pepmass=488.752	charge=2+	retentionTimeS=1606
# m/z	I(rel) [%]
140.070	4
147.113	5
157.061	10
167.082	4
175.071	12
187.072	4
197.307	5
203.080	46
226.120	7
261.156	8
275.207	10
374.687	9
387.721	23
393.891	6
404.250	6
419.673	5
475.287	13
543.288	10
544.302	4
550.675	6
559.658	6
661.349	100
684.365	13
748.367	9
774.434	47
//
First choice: SDLGEAEKK (99%)
Formula: C40H69N11O17
Calculated mass: 975.4873 Da
Backbone bonds with an ion: 6 of 8
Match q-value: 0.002
Order taken from the database: S1-D2, G4-E5
Interpreted peaks:
y6 661.349
y7 774.434
y7^2 387.721
y4 475.287
a2 175.071
y2 275.207
y3 404.250
y1 147.113
int GE 187.072

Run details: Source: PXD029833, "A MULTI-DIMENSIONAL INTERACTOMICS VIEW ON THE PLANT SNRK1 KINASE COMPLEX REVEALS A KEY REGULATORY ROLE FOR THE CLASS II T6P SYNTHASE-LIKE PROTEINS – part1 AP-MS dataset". The sample was obtained from Arabidopsis thaliana. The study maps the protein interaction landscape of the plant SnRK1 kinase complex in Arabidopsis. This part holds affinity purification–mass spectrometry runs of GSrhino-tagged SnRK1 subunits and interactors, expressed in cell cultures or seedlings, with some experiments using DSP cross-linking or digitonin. Proteins were subjected to digestion with trypsin.